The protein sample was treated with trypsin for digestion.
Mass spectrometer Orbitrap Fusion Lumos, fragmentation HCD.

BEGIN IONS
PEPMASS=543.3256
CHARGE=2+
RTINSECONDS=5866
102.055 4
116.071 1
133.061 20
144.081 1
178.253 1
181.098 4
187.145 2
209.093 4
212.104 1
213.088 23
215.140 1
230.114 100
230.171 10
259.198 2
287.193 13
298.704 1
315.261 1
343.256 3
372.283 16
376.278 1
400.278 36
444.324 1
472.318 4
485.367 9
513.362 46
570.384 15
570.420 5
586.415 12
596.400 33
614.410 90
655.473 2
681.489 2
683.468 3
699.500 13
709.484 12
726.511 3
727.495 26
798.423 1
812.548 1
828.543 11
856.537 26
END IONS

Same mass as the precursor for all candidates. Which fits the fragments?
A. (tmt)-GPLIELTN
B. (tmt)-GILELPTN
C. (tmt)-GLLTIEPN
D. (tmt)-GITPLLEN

C, namely (tmt)-GLLTIEPN. Matched b and y ions stand at 2 for A, 4 for B, 8 for C and 3 for D.

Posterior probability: 99%
Fragment assignments: E immonium 102.055, y1 133.061, internal LT-CO 187.145, y2-H2O 212.104, y2-NH3 213.088, internal LT 215.140, y2 230.114, whole tag 230.171, a1 259.198, b1 287.193, a2 372.283, b2 400.278, a3 485.367, b3 513.362, a4 586.415, b4-H2O 596.400, b4 614.410, a5 699.500, b5-H2O 709.484, b5 727.495, a6 828.543, b6 856.537